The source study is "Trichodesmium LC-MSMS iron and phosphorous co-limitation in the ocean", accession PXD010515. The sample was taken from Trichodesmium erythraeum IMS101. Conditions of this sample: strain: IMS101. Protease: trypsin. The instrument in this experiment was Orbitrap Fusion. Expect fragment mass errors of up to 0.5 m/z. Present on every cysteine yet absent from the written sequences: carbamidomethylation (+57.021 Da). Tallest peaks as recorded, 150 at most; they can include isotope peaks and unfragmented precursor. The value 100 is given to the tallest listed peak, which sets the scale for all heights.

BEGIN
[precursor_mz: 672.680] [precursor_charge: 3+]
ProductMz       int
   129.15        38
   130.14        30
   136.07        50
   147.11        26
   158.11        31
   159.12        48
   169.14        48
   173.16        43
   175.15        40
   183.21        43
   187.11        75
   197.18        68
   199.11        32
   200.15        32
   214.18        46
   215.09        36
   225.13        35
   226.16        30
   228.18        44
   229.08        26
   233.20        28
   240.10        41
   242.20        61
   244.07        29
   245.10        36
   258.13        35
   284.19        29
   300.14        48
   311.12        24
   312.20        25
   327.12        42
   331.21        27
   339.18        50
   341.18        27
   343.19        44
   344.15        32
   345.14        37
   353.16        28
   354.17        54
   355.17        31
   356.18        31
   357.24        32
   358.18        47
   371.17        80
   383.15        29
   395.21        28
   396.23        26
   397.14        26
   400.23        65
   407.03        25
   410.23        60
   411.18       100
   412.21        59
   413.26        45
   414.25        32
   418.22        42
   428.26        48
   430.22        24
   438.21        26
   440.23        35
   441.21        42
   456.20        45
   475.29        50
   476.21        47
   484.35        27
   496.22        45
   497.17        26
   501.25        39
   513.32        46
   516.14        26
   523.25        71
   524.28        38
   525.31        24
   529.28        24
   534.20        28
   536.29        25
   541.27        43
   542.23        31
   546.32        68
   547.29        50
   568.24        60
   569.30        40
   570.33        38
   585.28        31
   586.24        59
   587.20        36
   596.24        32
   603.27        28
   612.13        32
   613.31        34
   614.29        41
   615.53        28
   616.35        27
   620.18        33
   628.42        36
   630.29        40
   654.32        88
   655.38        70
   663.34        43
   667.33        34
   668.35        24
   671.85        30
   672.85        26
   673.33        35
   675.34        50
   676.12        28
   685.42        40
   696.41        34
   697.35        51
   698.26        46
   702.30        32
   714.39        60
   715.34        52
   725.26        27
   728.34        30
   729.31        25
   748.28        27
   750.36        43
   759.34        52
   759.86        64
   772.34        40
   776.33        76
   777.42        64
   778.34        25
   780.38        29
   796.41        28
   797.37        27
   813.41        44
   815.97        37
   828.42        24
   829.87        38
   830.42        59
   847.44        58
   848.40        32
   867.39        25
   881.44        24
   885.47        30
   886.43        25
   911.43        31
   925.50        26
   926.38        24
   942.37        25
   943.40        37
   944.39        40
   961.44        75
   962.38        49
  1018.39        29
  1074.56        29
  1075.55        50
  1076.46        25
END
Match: QDTIQQVEINATEAGSLAK
Confidence: 99%
Not ruled out: none close
Theoretical neutral mass: 2015.0171 Da
Bonds covered: 17 of 18
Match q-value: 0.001
Protein match: Cyanobacterial aminoacyl-tRNA synthetase CAAD domain-containing protein (Tery_4894, Q10VA5)
Observed mass: 2015.018 Da
Residues whose order the peaks leave open: L17-A18
Explained peaks:
y1 +K 147.11
y3 +LA 331.21
y4 +S 418.22
y5 +G 475.29
y6 +A 546.32
y7 +E 675.34
y8 +T 776.33
y9 +A 847.44
y10 +N 961.44
y11 +I 1074.56
y15^2+ 780.38
y18^2+ +DTI 944.39
b2 +QD 244.07
b3 +T 345.14
b5 +IQ 586.24
b6 +Q 714.39
b7 +V 813.41
b8 +E 942.37
b10^2+ +IN 585.28
a4 430.22
y9 13C 848.40
y10 13C 962.38